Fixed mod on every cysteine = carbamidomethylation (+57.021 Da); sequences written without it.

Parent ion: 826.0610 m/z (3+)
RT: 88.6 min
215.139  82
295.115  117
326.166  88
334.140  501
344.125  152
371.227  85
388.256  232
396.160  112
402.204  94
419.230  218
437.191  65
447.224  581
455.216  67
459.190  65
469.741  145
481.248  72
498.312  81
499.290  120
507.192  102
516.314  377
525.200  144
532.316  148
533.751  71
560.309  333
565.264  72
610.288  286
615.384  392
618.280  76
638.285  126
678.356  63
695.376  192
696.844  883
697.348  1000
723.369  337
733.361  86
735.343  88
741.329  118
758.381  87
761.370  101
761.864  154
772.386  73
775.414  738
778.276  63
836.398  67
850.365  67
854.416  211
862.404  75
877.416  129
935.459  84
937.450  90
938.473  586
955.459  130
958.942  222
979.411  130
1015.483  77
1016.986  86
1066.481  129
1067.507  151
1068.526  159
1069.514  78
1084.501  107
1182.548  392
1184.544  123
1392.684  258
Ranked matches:
1) GFEIIYMTEPIDEYCVQQLK (confident, 99%)
Molecular formula: C112H170N24O35S2
Calculated monoisotopic mass: 2475.1702 Da
Precursor mass error: -3.6 ppm
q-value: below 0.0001
Fragment ions:
b3 334.140
y3-NH3 371.227
y3 388.256
YMT internal 396.160
a4 419.230
b4 447.224
EPID internal 455.216
MTEP internal 459.190
y7^2 469.741
y4-NH3 499.290
y4 516.314
YMTE internal 525.200
a5 532.316
b5 560.309
y5 615.384
PIDEY internal 618.280
a6 695.376
y11^2 696.844
y11^2 iso1 697.348
b6 723.369
y6-NH3 758.381
y12^2 761.370
y6 775.414
b7-H2O 836.398
b7 854.416
y14^2 877.416
b8-H2O 937.450
y7 938.473
b8 955.459
y15^2 958.942
y16^2 1015.483
b9 1084.501
y9 1182.548
y11 1392.684

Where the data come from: The biological material was derived from Adineta vaga. Recorded for this sample: material: whole animal soluble protein extract. Peptides were produced with trypsin as the protease. Measured on timsTOF Pro.